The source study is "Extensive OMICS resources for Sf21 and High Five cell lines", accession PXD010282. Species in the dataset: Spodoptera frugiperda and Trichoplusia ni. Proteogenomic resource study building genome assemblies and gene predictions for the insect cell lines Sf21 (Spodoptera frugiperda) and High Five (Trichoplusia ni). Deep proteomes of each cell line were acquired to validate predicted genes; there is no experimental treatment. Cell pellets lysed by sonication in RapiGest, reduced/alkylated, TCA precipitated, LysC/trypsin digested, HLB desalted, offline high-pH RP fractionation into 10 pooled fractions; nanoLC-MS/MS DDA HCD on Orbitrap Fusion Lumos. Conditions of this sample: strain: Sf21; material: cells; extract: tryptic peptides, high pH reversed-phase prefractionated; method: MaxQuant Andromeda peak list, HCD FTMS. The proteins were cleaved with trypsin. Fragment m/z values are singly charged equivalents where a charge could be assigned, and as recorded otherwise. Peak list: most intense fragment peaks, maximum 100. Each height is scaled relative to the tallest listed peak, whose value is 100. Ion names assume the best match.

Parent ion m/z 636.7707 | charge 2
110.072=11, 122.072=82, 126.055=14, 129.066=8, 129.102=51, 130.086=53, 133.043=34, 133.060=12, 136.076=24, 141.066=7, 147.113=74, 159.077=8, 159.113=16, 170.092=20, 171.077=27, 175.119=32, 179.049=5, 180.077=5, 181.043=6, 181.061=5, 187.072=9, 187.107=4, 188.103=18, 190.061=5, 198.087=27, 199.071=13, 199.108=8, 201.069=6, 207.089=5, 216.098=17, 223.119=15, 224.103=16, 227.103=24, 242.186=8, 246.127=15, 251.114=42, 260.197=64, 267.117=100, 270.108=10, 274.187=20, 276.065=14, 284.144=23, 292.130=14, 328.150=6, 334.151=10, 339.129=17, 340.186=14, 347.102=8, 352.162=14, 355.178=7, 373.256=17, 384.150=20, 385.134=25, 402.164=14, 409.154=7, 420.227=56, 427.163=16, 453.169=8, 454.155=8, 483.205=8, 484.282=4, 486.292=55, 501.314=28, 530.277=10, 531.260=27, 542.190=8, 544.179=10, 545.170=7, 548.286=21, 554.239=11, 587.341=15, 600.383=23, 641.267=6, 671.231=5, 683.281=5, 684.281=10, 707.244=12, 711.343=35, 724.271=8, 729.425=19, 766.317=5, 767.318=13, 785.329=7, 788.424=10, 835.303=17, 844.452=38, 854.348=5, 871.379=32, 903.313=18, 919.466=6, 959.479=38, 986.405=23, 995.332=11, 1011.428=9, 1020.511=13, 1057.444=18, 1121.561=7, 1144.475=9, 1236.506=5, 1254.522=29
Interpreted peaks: 147.113 is y1 +K | 260.197 is y2 +L | 420.227 is y3 +C[+57.0215] | 548.286 is y4 +Q | 711.343 is y5 +Y | 871.379 is y6 +C[+57.0215] | 986.405 is y7 +D | 1057.444 is y8 +A | 1144.475 is y9 +S | 216.098 is b2 +QS | 402.164 is b4 +AD | 129.102 is y1-H2O | 130.086 is y1-NH3 | 242.186 is y2-H2O | 530.277 is y4-H2O | 531.260 is y4-NH3 | 854.348 is y6-NH3 | 198.087 is b2-H2O | 199.071 is b2-NH3 | 270.108 is b3-NH3 | 384.150 is b4-H2O | 385.134 is b4-NH3 | 544.179 is b5-H2O | 545.170 is b5-NH3 | 707.244 is b6-H2O | 835.303 is b7-H2O | 995.332 is b8-H2O | 188.103 is a2 | 347.102 is internal ADC[+57.0215] | 133.043 is imm. C(cam) | 136.076 is imm. Y
ID: QSADC[+57.0215]YQC[+57.0215]LK (99%)
Modifications: carbamidomethylation on C5 and carbamidomethylation on C8 | Precursor mass error: -0.5 ppm | Matched intensity: 41% | Cleavages seen: 9 of 9 | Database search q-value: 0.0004 | Measured neutral mass: 1271.527 Da | Order taken from the database: none